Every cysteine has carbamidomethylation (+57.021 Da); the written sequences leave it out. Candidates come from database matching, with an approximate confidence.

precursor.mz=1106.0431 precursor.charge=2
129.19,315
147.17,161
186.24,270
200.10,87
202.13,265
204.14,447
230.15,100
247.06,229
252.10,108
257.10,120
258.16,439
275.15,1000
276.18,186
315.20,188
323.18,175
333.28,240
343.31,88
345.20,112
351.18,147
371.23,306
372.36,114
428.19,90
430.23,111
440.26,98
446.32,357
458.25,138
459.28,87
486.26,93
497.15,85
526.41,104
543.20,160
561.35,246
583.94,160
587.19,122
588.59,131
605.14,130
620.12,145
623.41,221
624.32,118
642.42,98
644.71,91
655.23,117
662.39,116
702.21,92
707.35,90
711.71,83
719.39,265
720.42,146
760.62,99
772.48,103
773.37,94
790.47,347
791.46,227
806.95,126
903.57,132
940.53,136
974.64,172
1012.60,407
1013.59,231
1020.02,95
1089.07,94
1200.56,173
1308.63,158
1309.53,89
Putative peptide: HHNAYTTNLNAAIAGTDLEGK
Reliability: secure, 99%
Modifications: none | Monoisotopic mass: 2210.0716 Da | Precursor error: +0.0 ppm | Matched intensity: 52% | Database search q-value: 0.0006 | Measured neutral mass: 2210.072 Da | Order not fixed by the main ion series: N3-Y5, T6-N10
Annotation:
ion	m/z
b2+	275.15
y2+	204.14
y4+	446.32
y8+	790.47
y1-H2O+	129.19
b3-H2O+	371.23
y2-H2O+	186.24
y7+	719.39
y5+	561.35
y3+	333.28
y8+ iso1	791.46
b5+	623.41
y3-H2O+	315.20
y10+	974.64
y1+	147.17
b10++	583.94
b12+	1308.63
y7+ iso1	720.42
y9+	903.57
b2-H2O+	257.10
b5+ iso1	624.32
y6+	662.39
y8-H2O+	772.48
b6-NH3+	707.35
b12+ iso1	1309.53

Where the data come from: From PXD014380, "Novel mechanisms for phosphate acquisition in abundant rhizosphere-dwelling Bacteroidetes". Organism: Flavobacterium sp. 316. Sample conditions: strain: DSM2064 (UW101); treatment: phosphate deplete; dose: 50 µM KH2PO4; medium: Minimal A medium with glucose. The protease used was trypsin. Measurements were performed with Orbitrap Fusion ETD as the instrument. Fragment tolerance: 0.5 m/z.